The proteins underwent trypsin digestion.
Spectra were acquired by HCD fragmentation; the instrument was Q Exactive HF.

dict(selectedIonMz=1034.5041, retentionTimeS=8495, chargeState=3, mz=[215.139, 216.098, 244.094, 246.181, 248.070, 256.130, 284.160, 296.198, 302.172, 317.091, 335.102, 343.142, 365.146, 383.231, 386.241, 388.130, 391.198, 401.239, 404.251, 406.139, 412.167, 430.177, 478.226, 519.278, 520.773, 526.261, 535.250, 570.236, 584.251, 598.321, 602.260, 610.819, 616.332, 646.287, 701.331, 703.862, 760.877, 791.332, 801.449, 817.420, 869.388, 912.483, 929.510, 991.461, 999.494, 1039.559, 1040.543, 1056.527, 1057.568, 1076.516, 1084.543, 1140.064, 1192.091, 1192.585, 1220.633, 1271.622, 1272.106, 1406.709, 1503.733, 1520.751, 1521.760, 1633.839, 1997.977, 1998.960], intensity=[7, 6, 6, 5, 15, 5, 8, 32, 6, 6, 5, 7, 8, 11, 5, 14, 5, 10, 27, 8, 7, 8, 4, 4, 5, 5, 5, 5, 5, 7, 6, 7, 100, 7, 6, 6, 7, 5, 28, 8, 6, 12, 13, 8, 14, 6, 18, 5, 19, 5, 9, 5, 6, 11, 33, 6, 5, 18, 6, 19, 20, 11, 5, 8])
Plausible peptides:
1. VTISC[+57.0215]SASQGISNYLNWYQQK[+57.0215]PDGTVK	high, 90%
Chemical formula: C135H209N37O45S; Error: -0.6 ppm; Matched intensity: 83%; Measured neutral mass: 3100.490 Da; Stretches of unproven order: V1-S4, C5-A7, S8-Q9, S12-Y14, G24-T25, V26-K27
Fragment matches:
  246.181 y2+
  404.251 y4+
  519.278 y5+
  616.332 y6+
  801.449 y7+
  929.510 y8+
  1057.568 y9+
  1220.633 y10+
  610.819 y10++
  1406.709 y11+
  703.862 y11++
  1520.751 y12+
  760.877 y12++
  1633.839 y13+
  817.420 y13++
  1997.977 y16+
  999.494 y16++
  1084.543 y18++
  1192.091 y20++
  401.239 b4+
  991.461 b10+
  386.241 y4-H2O+
  598.321 y6-H2O+
  912.483 y8-NH3+
  1039.559 y9-H2O+
  1040.543 y9-NH3+
  520.773 y9-NH3++
  1503.733 y12-NH3+
  1140.064 y19-NH3++
  296.198 b3-H2O+
  383.231 b4-H2O+
  701.331 b7-H2O+
  215.139 TI internal
  216.098 SQ internal
  248.070 SC[+57.0215] internal
  284.160 TIS-H2O internal
  302.172 TIS internal
  317.091 SC[+57.0215]S-H2O internal
  335.102 SC[+57.0215]S internal
  365.146 SNY internal
  391.198 NYL internal
  406.139 SC[+57.0215]SA internal
  526.261 QK[+57.0215]PD internal
  1192.585 y20++ isotope
  1521.760 y12+ isotope